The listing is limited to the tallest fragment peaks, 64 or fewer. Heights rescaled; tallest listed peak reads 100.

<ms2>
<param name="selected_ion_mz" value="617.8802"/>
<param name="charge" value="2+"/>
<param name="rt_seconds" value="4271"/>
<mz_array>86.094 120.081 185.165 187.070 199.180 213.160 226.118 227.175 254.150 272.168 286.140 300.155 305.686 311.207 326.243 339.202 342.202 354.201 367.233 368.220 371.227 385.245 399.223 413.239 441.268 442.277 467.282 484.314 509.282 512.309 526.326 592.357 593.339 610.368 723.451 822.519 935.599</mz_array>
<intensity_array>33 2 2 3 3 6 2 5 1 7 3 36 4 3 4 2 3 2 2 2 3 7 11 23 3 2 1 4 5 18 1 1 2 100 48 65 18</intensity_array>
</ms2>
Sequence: ADIIVIPAGIPR
Reliability: high, 99%
PTMs: none
Molecular formula: C57H99N15O15
Monoisotopic mass: 1233.7445 Da
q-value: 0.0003
Observed mass: 1233.746 Da
Fragment assignments: y6 at 610.368, y8 at 822.519, y7 at 723.451, b3 at 300.155, b4 at 413.239, y9 at 935.599, b5 at 512.309, y2 at 272.168, a4 at 385.245, int IV at 213.160, int II at 227.175, a5 at 484.314, int IIV at 326.243, y6++ at 305.686, int II-CO at 199.180, b2 at 187.070, int DII at 342.202, int DIIV at 441.268, int IV-CO at 185.165, int IPAG at 339.202, int PAG at 226.118, y6-NH3 at 593.339, y4 at 442.277

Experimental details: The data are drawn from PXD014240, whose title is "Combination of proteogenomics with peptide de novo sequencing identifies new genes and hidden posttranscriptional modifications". Origin (species): Sordaria macrospora. Proteolysis was carried out with trypsin.